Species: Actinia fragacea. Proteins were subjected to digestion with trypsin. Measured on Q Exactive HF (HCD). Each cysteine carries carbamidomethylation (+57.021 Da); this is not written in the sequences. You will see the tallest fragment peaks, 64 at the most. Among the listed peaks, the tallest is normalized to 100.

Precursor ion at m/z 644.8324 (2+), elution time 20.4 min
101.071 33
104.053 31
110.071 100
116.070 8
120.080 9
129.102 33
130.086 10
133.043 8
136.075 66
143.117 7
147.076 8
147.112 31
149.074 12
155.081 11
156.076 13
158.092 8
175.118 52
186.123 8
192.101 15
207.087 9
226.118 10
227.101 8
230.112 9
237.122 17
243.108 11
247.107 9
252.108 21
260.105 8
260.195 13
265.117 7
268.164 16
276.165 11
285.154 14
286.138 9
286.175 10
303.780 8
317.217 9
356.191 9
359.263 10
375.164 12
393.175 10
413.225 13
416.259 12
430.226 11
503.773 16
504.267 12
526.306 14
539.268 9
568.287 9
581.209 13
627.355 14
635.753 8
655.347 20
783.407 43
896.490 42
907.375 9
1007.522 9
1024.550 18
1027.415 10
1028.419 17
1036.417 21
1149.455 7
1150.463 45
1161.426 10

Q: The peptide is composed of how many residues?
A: A total of 10 residues.

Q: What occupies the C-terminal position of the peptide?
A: R (arginine).

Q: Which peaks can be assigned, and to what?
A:
175.118 → y1
276.165 → y2
413.225 → y3
526.306 → y4
655.347 → y5
783.407 → y6
896.490 → y7
1024.550 → y8
265.117 → b2
393.175 → b3
158.092 → y1-17
1007.522 → y8-17
503.773 → y8-18^2
504.267 → y8-17^2
247.107 → b2-18
375.164 → b3-18
237.122 → a2
230.112 → internal TQ
101.071 → imm(Q)
110.071 → imm(H)
136.075 → imm(Y)

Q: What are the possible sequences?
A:
* YTQLQELHTR (0.99)

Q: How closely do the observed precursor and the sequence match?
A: The m/z calculates to 644.8359, so the error is -5.4 ppm.

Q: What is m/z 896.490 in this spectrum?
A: Assignment for m/z 896.490: y7, i.e. the last 7 residues (LQELHTR), charge 1+.

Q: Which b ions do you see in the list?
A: b2 and b3.

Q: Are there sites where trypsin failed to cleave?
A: None present.